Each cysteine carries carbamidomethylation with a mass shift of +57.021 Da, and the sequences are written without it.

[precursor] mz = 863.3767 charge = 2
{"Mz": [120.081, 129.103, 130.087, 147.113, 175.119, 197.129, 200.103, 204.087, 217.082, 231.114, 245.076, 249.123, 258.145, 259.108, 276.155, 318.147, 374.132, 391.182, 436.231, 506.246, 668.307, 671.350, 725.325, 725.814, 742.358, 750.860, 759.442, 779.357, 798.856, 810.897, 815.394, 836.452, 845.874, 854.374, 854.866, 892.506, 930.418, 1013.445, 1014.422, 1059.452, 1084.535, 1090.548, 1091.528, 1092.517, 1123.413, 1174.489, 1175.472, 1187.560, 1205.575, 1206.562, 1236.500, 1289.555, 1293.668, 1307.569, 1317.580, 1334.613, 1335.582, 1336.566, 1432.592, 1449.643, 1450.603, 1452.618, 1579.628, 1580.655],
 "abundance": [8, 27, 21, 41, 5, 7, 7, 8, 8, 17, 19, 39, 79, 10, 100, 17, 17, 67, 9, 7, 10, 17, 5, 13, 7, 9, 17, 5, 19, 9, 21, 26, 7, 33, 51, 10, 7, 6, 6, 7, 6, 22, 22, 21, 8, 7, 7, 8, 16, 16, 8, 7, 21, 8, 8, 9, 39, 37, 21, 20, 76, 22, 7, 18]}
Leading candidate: EFDEDSEDRLVN(+0.98)EK, confident, 99%
PTMs: deamidation on N12; Chemical formula: C71H108N18O32; Precursor error: +0.7 ppm; Explained intensity: 66%; Precursor neutral mass: 1724.739 Da; Order not fixed by the main ion series: S6-D8
Ion assignments: {"imm. F": 120.081, "y_1-H2O": 129.103, "y_1-NH3": 130.087, "y_1": 147.113, "int(SE)": 217.082, "int(DE)": 245.076, "a_2": 249.123, "y_2-H2O": 258.145, "b_2-H2O": 259.108, "y_2": 276.155, "b_3-H2O": 374.132, "y_3": 391.182, "y_12 2+": 725.325, "b_12 2+": 725.814, "y_6": 759.442, "y_13 2+": 798.856, "precursor-H2O 2+": 854.374, "precursor-NH3 2+": 854.866, "y_9": 1090.548, "b_9": 1123.413, "y_10-H2O": 1187.560, "y_10": 1205.575, "b_10": 1236.500, "b_11-H2O": 1317.580, "y_11": 1334.613, "b_11": 1335.582, "b_12-H2O": 1432.592, "y_12": 1449.643, "b_12": 1450.603, "b_13": 1579.628}

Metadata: The sample under study is from Homo sapiens. Conditions of this sample: run type: fraction series; strain: Hep3B; material: cells; health: hepatocellular carcinoma; method: Q Exactive, data-dependent LC-MS/MS; fraction: fraction 2. Fragmentation type: HCD.